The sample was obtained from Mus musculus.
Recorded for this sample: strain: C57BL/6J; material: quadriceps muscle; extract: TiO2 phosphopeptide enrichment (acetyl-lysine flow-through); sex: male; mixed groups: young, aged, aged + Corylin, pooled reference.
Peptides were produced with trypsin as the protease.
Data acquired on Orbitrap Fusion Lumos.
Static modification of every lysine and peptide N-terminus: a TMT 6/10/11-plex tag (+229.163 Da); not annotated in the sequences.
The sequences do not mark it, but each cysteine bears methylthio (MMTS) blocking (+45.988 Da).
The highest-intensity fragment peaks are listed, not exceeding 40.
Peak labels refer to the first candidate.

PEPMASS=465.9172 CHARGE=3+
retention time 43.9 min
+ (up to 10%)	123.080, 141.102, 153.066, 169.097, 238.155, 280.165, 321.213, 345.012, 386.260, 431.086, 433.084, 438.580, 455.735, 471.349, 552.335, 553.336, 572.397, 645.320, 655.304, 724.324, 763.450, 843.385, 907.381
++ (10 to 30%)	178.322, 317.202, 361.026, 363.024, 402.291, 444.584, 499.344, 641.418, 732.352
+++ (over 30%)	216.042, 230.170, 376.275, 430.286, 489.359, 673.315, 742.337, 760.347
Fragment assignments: y1 = 376.275, y2 = 489.359, b1 = 317.202, b2 = 430.286, b3 = 673.315, b4 = 760.347, b5 = 907.381, y2-18 = 471.349, y3-64 = 572.397, b3-18 = 655.304, b4-18 = 742.337, b5-64 = 843.385, a2 = 402.291, a3 = 645.320, a4 = 732.352, parent-64^3 = 444.584, immonium Y(ph) = 216.042, intact tag = 230.170
Candidate peptides: {"SLY[+79.9663]SM[+15.9949]IK": "near certain"}
Modifications: phosphorylation on Y3 and oxidation on M5
Formula: C54[13C]8H105N10[15N]2O19PS
Precursor mass error: +0.8 ppm
Intensity explained: 75%
Backbone bonds with an ion: 6 of 6
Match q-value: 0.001
Order not fixed by the main ion series: none